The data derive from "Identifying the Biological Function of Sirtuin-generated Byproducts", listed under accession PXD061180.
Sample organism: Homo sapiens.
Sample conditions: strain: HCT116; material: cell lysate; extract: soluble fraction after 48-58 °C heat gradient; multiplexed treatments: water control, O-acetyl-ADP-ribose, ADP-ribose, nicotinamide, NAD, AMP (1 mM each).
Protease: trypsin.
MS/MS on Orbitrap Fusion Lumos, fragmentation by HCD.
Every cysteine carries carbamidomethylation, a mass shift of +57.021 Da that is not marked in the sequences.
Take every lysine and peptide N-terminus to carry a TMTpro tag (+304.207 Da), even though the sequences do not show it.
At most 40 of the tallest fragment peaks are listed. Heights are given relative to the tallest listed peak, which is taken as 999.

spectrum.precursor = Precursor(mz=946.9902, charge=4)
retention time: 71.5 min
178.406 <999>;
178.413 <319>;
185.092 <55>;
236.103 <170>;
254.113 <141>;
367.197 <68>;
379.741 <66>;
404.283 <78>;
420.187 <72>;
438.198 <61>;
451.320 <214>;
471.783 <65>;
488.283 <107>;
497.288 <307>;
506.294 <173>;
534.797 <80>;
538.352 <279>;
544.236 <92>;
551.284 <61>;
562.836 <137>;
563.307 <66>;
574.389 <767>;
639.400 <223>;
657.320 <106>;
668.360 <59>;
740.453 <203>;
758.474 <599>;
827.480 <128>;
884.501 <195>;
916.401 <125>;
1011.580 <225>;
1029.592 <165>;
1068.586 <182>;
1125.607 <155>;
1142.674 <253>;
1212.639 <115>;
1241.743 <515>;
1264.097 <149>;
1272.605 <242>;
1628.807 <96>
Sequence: VGLPSPSSLVPGSSSQLSGN(deam)GNSGTSGPSGSTTSK, favoured / VGLPSPSSLVPGSSSQLSGNGN(deam)SGTSGPSGSTTSK, outside chance
The peaks do not settle the modification site.
Observed mass: 3783.932 Da
Assigned peaks, taking the likeliest candidate:
y1+: 451.320
y2+: 538.352
y3+: 639.400
y4+: 740.453
y5+: 827.480
y6+: 884.501
y8+: 1068.586
y8++: 534.797
y9+: 1125.607
y9++: 563.307
y10+: 1212.639
y15+: 1628.807
y25++: 1272.605
b1+: 404.283
b3+: 574.389
b5+: 758.474
b8+: 1029.592
b9+: 1142.674
b10+: 1241.743
y25-NH3++: 1264.097
b8-H2O+: 1011.580
internal PS: 185.092
internal PGSSSQ: 544.236